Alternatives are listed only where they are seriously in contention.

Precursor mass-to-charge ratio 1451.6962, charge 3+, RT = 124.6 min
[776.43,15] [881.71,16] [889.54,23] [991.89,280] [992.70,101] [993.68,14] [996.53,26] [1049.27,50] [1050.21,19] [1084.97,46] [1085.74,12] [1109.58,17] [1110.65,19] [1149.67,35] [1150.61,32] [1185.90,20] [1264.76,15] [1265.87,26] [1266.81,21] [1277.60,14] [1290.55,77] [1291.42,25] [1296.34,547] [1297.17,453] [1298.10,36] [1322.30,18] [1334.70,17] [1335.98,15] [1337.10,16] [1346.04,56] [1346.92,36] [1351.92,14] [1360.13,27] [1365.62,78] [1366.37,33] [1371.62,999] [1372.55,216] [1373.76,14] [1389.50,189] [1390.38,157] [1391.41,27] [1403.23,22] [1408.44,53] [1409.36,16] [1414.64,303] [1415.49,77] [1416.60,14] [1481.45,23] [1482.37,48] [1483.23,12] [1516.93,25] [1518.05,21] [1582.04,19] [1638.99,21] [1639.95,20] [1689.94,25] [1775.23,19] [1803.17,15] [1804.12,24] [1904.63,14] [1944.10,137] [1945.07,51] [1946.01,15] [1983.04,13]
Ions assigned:
  889.54 y7
  1149.67 y9
  991.89 y14²⁺
  1185.90 y18²⁺
  1265.87 y19²⁺
  1346.04 y20²⁺
  1389.50 y21²⁺
  1481.45 y23²⁺
  1516.93 y24²⁺
  1638.99 y26²⁺
  1296.34 y33³⁺
Call: [+42.0106]-AEPQPPSGGLTDEAALSC[+57.0215]C[+57.0215]SDADPSTK[+304.2071]DFLLQQTMLR (confidence 0.90)
Formula: C177[13C]7H295N47[15N]2O66S3; Monoisotopic mass: 4352.0571 Da; Matched intensity: 26%; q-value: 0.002; Protein match: Lactoylglutathione lyase (GLO1, Q04760); Species: Homo sapiens; Precursor neutral mass: 4352.067 Da

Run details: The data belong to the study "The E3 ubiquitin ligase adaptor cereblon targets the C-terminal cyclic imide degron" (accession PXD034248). Sample organism: Homo sapiens. Protein cleavage by trypsin. Fragmented by CID. The fragment scans are low resolution (about ±0.5 m/z).